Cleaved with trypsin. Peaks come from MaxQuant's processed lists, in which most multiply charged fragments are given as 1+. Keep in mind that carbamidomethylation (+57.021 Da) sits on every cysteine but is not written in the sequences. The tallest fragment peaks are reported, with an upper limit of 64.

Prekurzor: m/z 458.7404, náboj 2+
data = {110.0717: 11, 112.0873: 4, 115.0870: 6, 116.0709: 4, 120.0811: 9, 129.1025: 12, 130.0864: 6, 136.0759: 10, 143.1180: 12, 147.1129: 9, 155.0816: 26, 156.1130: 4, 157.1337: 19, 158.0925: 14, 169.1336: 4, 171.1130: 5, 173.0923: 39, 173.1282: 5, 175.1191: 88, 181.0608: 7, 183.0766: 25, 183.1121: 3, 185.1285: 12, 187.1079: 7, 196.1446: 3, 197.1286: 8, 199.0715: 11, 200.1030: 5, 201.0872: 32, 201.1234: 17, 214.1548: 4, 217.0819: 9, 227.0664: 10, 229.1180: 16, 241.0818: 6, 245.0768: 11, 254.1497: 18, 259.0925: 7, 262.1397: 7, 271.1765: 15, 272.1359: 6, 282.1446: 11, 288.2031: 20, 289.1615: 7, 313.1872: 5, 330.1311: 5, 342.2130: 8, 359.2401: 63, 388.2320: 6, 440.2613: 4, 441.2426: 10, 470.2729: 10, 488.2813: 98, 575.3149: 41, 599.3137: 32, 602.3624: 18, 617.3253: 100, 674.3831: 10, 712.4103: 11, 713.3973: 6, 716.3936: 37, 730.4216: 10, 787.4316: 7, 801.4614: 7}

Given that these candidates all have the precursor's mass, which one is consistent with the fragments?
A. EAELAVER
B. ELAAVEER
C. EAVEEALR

Choose C, EAVEEALR. How many b and y ions match? 5 for A, 2 for B and 8 for C.

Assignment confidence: very strong
Assignments: 112.09 immonium R-NH3 | 143.12 int. AV-CO | 157.13 int. AL-CO | 158.09 y1-NH3 | 171.11 int. AV | 173.09 a2 | 175.12 y1 | 183.08 b2-H2O | 185.13 int. AL | 201.09 b2 | 201.12 int. VE-CO | 229.12 int. VE | 241.08 int. EE-H2O | 259.09 int. EE | 271.18 y2-NH3 | 282.14 b3-H2O | 288.20 y2 | 330.13 int. EEA | 342.21 y3-NH3 | 359.24 y3 | 470.27 y4-H2O | 488.28 y4 | 599.31 y5-H2O | 617.33 y5 | 716.39 y6 | 787.43 y7